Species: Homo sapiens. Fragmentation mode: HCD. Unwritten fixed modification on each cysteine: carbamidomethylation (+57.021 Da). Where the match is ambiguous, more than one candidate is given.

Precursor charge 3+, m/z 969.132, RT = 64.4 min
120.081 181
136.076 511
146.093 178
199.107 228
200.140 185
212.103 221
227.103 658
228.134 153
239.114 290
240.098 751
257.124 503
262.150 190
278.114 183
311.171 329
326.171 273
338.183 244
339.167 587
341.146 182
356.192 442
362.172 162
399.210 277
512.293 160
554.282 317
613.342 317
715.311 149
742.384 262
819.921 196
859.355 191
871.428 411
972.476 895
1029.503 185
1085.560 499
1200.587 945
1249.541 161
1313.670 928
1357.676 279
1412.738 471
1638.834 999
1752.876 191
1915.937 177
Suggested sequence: QQVFDN[+0.9840]GSIYNPEVLDITEETLHSR
Assignment confidence: confident, 98%
Modified residues: deamidation on N6; Formula: C126H193N33O46; Calculated mass: 2904.3777 Da; Measured neutral mass: 2904.374 Da; Stretches of unproven order: F4-I9, P12-E13, S24-R25
Ions assigned:
- imm(F), 120.081
- imm(Y), 136.076
- int PE-28, 199.107
- int QV-28, 200.140
- int NP, 212.103
- int PE, 227.103
- int QV, 228.134
- b_2-18, 239.114
- b_2-17, 240.098
- b_2, 257.124
- y_2, 262.150
- int YN, 278.114
- int PEV, 326.171
- b_3-18, 338.183
- b_3-17, 339.167
- int NPE, 341.146
- b_3, 356.192
- int VFD, 362.172
- y_3, 399.210
- y_4, 512.293
- int PEVLD, 554.282
- y_5, 613.342
- b_6-18, 715.311
- y_6, 742.384
- y_14^2+, 819.921
- b_8-18, 859.355
- y_7, 871.428
- y_8, 972.476
- y_9, 1085.560
- y_10, 1200.587
- b_11-18, 1249.541
- y_11, 1313.670
- y_12, 1412.738
- y_14, 1638.834
- y_15, 1752.876
- y_16, 1915.937